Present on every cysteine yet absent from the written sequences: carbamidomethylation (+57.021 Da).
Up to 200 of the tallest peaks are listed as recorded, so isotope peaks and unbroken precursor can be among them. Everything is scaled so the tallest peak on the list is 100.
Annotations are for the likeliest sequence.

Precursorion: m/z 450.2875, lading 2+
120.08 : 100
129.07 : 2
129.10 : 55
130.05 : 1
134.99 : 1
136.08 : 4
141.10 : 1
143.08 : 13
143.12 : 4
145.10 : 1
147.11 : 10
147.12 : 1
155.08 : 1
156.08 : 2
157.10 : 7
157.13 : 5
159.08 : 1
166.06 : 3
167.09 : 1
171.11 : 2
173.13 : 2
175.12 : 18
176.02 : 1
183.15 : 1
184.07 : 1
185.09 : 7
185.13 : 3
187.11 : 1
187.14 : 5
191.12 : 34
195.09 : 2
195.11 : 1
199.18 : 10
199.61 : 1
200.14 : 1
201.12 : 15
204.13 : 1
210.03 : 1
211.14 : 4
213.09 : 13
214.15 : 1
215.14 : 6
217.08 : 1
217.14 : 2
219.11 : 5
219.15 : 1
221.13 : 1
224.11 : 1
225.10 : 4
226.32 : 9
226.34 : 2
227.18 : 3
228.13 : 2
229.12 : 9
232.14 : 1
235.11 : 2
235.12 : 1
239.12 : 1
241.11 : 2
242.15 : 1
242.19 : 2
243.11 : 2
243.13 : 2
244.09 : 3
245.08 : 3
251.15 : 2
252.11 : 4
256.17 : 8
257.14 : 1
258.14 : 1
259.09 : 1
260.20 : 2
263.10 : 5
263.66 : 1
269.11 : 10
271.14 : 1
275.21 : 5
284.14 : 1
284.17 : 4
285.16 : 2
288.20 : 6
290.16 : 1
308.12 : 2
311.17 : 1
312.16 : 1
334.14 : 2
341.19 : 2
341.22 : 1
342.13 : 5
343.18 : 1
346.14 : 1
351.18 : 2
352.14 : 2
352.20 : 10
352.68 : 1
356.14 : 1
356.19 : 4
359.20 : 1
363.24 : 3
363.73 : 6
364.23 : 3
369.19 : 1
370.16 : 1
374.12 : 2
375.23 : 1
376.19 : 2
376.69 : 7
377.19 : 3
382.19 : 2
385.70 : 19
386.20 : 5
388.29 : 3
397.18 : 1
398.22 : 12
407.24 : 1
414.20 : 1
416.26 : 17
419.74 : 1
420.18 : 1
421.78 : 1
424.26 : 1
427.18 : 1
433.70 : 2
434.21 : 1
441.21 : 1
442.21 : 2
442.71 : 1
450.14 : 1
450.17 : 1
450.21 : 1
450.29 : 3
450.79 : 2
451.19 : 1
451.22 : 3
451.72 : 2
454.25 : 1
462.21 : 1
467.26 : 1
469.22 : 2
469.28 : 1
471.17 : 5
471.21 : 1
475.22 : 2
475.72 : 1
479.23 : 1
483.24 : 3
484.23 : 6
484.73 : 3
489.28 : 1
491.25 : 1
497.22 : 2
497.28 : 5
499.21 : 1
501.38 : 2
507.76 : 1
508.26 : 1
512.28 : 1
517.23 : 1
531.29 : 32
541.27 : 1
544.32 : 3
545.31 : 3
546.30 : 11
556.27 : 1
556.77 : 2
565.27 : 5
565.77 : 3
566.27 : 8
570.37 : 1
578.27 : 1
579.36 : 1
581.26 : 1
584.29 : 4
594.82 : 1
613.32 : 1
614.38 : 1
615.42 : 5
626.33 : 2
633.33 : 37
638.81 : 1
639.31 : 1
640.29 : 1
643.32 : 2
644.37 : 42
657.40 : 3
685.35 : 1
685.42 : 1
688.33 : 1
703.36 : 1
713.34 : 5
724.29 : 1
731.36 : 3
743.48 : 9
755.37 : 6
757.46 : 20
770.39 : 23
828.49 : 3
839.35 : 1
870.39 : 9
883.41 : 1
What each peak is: [(147.11, "y1+"), (275.21, "y2+"), (388.29, "y3+"), (501.38, "y4+"), (615.42, "y5+"), (743.48, "y6+"), (421.78, "y7++"), (157.10, "b2+"), (285.16, "b3+"), (512.28, "b5+"), (363.73, "y6-NH3++"), (129.10, "a2+"), (450.29, "precursor++"), (364.23, "y6-NH3++ isotope"), (450.79, "precursor++ isotope")]
Candidate: GVQNLLKK (confidence 0.80) / something else (confidence 0.20)
Neutral mass: 898.560 Da

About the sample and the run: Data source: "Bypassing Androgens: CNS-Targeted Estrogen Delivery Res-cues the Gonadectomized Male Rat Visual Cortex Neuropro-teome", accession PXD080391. organism=Rattus norvegicus. Recorded for this sample: strain: Brown Norway; material: visual cortex; treatment: orchiectomy. Protein digestion was performed with trypsin. These spectra were measured on Orbitrap Exploris 480.